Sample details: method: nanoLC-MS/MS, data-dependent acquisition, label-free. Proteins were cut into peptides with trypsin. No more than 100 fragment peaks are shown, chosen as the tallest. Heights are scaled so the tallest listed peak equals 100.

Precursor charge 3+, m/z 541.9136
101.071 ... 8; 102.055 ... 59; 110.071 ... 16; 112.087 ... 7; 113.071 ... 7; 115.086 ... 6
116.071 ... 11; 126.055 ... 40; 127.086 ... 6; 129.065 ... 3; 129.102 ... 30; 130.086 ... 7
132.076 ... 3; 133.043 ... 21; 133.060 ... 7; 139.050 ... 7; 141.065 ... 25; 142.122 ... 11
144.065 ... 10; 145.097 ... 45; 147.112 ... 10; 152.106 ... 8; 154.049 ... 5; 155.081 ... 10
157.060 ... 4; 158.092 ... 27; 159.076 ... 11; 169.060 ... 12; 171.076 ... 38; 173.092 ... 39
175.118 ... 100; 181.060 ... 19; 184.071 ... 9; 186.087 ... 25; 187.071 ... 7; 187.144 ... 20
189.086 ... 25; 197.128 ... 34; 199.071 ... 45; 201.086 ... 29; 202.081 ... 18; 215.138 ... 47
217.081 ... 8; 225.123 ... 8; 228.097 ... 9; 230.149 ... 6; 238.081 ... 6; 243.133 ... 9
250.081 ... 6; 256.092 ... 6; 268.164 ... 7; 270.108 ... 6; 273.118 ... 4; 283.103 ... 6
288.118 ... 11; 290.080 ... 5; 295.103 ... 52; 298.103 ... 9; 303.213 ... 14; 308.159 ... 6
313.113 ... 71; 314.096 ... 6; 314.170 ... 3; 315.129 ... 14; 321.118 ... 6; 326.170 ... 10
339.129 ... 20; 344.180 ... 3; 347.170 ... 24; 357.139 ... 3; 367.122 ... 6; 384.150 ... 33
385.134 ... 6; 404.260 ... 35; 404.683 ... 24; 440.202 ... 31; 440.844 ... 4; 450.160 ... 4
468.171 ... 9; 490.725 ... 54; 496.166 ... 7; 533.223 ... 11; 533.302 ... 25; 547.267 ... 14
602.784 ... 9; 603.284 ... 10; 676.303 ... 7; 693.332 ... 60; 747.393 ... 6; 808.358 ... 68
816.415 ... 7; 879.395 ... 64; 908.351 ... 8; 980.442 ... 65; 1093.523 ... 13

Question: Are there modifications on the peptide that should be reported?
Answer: Yes, it carries carbamidomethylation on C10.

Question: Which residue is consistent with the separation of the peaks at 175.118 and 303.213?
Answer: The separation is 128.095, consistent with lysine (K) at residue mass 128.095.

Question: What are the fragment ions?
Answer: a1 = 102.055; imm(R-NH3) = 112.087; imm(C(cam)) = 133.043; internal TA-CO = 145.097; internal TA-H2O = 155.081; y1-NH3 = 158.092; internal AD-CO = 159.076; internal TA = 173.092; y1 = 175.118; internal SN-H2O = 184.071; internal NA = 186.087; internal AD = 187.071; internal LT-CO = 187.144; a2 = 189.086; internal LT-H2O = 197.128; b2-H2O = 199.071; internal AE = 201.086; internal SN = 202.081; internal LT = 215.138; b2 = 217.081; internal EL-H2O = 225.123; internal TK = 230.149; internal EL = 243.133; internal TAD-H2O = 270.108; internal SNA = 273.118; internal TAD = 288.118; internal C[Carbamidomethyl]E = 290.080; y2 = 303.213; b3-H2O = 313.113; b3-NH3 = 314.096; internal AEL = 314.170; internal NAE = 315.129; internal ELT-H2O = 326.170; internal ELT = 344.180; y5++ = 347.170; b4-H2O = 384.150; b4-NH3 = 385.134; y3 = 404.260; y6++ = 404.683; y7++ = 440.202; y8++ = 490.725; y4 = 533.302; y9++ = 547.267; y10-H2O++ = 602.784; y10-H2O++ iso1 = 603.284; y5-NH3 = 676.303; y5 = 693.332; y6 = 808.358; y7 = 879.395; y8 = 980.442; y9 = 1093.523

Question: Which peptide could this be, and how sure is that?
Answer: ESNAELTADC[Carbamidomethyl]ETKR (very high)

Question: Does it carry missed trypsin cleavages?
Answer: 1 in total, after K13.

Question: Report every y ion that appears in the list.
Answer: y1, y2, y3, y4, y5, y6, y7, y8 and y9.

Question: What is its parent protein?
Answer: Kininogen-1 (Kng1, P08934), residues 331 to 344; number of other genes with the same peptide: 3.

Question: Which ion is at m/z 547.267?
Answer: That's y9++ at m/z 547.267, in other words the last 9 residues (LTADCETKR), charge 2+.